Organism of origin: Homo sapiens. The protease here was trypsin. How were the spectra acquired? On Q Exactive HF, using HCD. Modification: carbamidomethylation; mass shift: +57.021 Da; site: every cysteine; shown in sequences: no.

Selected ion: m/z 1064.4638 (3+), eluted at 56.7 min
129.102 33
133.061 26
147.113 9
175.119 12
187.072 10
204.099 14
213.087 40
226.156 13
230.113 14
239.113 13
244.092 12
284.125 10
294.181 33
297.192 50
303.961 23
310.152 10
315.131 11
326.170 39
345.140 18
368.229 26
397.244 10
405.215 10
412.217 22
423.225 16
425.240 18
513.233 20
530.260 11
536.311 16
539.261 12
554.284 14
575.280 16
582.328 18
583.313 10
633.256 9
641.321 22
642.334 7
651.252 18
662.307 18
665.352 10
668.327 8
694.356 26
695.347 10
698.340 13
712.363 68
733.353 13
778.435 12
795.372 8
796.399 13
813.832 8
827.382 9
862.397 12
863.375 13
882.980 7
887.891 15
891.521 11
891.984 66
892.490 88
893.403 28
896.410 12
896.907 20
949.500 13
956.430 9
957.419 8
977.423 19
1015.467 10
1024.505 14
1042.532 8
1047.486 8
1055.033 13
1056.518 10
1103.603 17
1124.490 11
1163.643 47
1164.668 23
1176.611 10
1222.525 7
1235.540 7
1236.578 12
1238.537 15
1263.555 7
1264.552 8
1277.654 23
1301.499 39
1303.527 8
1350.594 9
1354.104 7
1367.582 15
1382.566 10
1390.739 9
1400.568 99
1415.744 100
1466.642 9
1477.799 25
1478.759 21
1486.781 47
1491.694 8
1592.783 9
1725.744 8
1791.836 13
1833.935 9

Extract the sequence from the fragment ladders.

The uncharged mass of the precursor at m/z 1064.4638 (3+) is 3190.370 Da.

Here is the y series, read from the C-terminus and starting from water plus a proton (19.018):
y1 133.061: +114.043 = N
y2 204.099: +71.038 = A
y? 575.280: +371.181 = residues left unassigned
y? 662.307: +87.027 = S
y? 733.353: +71.046 = A
y? 862.397: +129.044 = E
y? 977.423: +115.026 = D
y? 1124.490: +147.067 = F
y? 1238.537: +114.047 = N
y? 1367.582: +129.045 = E
y? 1466.642: +99.060 = V
MH+ minus the last y ion: 1724.73 = residues left unassigned

Reading the b ions from the N-terminus, with a proton (1.007) as the start:
b2 226.156: +225.149 = a mass that would fit K + P
b? 583.313: +357.157 = residues left unassigned
b? 698.340: +115.027 = D
b? 827.382: +129.042 = E
b? 956.430: +129.048 = E
b? 1301.499: +345.069 = residues left unassigned
b? 1400.568: +99.069 = V
b? 1725.744: +325.176 = residues left unassigned

That gives (225.149 Da)(357.157 Da)DEE(345.069 Da)V(325.176 Da)VENFDEAS(371.181 Da)AN; these steps do not settle the rest.

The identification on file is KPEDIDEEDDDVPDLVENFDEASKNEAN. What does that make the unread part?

KP accounts for the 225.149 gap (calc. 225.148).
EDI accounts for the 357.157 gap (calc. 357.154).
DDD accounts for the 345.069 gap (calc. 345.081).
PDL accounts for the 325.176 gap (calc. 325.164).
KNE accounts for the 371.181 gap (calc. 371.180).
The peptide's calculated mass is 3190.359 Da.

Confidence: 99%
Ions assigned: y1 (133.061), y2 (204.099), y5 (575.280), y6 (662.307), y7 (733.353), y8 (862.397), y9 (977.423), y10 (1124.490), y11 (1238.537), y12 (1367.582), y13 (1466.642), y16 (1791.836), y16 2+ (896.410), b2 (226.156), b5 (583.313), b6 (698.340), b7 (827.382), b8 (956.430), b11 (1301.499), b11 2+ (651.252), b12 (1400.568), b15 (1725.744), b15 2+ (863.375), y2-NH3 (187.072), y3-H2O (315.131), y16-NH3 2+ (887.891), b12-H2O (1382.566), PDL internal (326.170), VPDL internal (425.240), PDLVE internal (554.284), PDLVEN internal (668.327), y16 2+ isotope (896.907)